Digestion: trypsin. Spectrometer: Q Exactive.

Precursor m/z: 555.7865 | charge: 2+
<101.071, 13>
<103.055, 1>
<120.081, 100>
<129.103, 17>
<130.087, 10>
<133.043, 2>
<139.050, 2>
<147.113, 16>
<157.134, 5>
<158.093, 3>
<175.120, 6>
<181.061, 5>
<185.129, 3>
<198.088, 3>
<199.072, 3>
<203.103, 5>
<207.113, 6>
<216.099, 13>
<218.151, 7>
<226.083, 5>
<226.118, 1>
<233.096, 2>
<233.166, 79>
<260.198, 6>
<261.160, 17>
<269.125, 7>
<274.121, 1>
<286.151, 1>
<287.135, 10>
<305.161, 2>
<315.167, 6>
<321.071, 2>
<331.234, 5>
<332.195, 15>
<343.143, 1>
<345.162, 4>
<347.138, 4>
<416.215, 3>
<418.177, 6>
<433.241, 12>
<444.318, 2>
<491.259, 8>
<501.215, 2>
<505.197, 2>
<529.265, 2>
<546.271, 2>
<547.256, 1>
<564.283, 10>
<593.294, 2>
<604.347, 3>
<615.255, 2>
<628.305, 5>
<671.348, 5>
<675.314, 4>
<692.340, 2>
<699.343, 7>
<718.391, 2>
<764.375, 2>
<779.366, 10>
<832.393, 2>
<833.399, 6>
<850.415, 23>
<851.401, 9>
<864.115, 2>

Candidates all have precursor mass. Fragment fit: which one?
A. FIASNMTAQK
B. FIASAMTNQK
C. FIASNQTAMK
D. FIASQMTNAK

The answer is D. Per candidate, the matched b and y ions number 6 for A, 6 for B, 7 for C and 9 for D.

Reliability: very high, 99%
Peak assignments:
101.07 → immonium Q
120.08 → immonium F
129.10 → y(1)-H2O
130.09 → y(1)-NH3
147.11 → y(1)
157.13 → int(IA-CO)
185.13 → int(IA)
198.09 → int(SQ-H2O)
216.10 → int(SQ)
218.15 → y(2)
233.10 → int(MT)
233.17 → a(2)
261.16 → b(2)
269.13 → int(ASQ-H2O)
287.14 → int(ASQ)
315.17 → y(3)-NH3
332.20 → b(3)
347.14 → int(SQM)
416.22 → y(4)-NH3
418.18 → int(ASQM)
433.24 → y(4)
546.27 → y(5)-H2O
547.26 → y(5)-NH3
564.28 → y(5)
675.31 → y(6)-NH3
692.34 → y(6)
779.37 → b(7)
832.39 → y(8)-H2O
850.42 → y(8)
Probable second peptide in the scan: REAAEAAMDNISTQR [z=3] - y(1) 175.12, b(2) 286.15, y(4) 491.26, y(5) 604.35, b(6) 628.31, b(7) 699.34, y(6) 718.39